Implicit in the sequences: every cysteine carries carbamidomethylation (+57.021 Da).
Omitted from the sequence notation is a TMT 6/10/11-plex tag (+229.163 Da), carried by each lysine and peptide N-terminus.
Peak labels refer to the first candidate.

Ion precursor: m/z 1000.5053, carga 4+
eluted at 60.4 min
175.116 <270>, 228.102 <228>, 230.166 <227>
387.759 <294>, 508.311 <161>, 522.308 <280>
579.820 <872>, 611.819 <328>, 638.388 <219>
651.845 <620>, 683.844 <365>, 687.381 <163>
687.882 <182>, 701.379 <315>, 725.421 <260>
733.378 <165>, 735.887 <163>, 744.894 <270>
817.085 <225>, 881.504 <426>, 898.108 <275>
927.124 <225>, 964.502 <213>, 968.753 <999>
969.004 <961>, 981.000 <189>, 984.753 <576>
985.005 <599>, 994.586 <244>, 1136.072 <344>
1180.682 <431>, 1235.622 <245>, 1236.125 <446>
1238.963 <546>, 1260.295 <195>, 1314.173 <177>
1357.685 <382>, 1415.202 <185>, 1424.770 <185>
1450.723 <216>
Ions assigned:
mz,ion
175.116,y1 +R
611.819,b7^2+
683.844,b9^2+ +SG
733.378,b10^2+ +V
735.887,y14-NH3^2+
Rank 1: KSQM[+15.9949]SADSGVSLTSASQRTDQDSVIGVSPAVM[+15.9949]IR [toss-up]

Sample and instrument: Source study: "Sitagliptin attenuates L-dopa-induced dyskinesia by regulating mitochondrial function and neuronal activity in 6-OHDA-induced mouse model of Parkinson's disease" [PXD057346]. Origin (species): Mus musculus. Sample conditions: run type: fraction series; material: striatum; mixed conditions: vehicle + L-dopa and sitagliptin + L-dopa; fraction: fraction 03. The protease here was trypsin. Spectra were recorded on Orbitrap Exploris 240 using HCD fragmentation.